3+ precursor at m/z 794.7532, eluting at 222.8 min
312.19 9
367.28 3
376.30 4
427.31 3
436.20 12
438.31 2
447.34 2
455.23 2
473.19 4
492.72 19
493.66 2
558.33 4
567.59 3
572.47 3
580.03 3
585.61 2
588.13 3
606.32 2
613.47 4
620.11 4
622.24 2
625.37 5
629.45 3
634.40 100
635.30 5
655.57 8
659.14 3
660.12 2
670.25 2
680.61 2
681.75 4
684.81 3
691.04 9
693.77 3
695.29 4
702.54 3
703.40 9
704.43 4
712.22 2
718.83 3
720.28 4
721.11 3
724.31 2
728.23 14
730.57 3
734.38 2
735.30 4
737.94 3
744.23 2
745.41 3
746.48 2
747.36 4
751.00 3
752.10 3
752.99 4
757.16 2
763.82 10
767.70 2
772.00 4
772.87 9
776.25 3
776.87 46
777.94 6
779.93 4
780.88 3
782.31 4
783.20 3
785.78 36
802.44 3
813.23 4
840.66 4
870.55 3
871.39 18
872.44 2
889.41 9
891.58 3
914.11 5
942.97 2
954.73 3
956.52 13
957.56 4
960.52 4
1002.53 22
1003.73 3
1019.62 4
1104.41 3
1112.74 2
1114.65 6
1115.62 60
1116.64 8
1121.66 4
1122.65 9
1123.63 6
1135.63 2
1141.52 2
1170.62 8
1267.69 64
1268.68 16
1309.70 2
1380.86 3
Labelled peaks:
312.19 y2 +HR
427.31 y3 +D
960.52 y8
1170.62 y10 +PL
1267.69 y11 +P
634.40 y11^2+
1380.86 y12 +I
691.04 y12^2+
1019.62 y18^2+
703.40 b4
802.44 b5 +V
889.41 b6 +S
1002.53 b7 +I
1115.62 b8 +I
1309.70 b10 +PP
785.78 b12^2+ +LF
871.39 b6-H2O
776.87 b12-H2O^2+
492.72 y13-H2O^3+ or b7-H2O^2+
704.43 b4 13C
1003.73 b7 13C
1116.64 b8 13C
1268.68 y11 13C
Peptide matches:
1) [TMT6plex]-N[Deamidated]NEDVSIIPPLFTVSVDHR | 0.75
2) [TMT6plex]-NN[Deamidated]EDVSIIPPLFTVSVDHR | 0.20
The peaks do not settle the modification site.

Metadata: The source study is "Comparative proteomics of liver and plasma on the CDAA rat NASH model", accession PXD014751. Taxon: Rattus norvegicus. Recorded for this sample: strain: Han Wistar (RjHan:WI); time: 12 weeks on diet; diet: CDAA and CSAA animals mixed in one TMT plex. Peptides were generated by digestion with trypsin. Precursors were fragmented using CID; instrument: Orbitrap Fusion Lumos. MS2 resolution: low (0.5 m/z tolerance).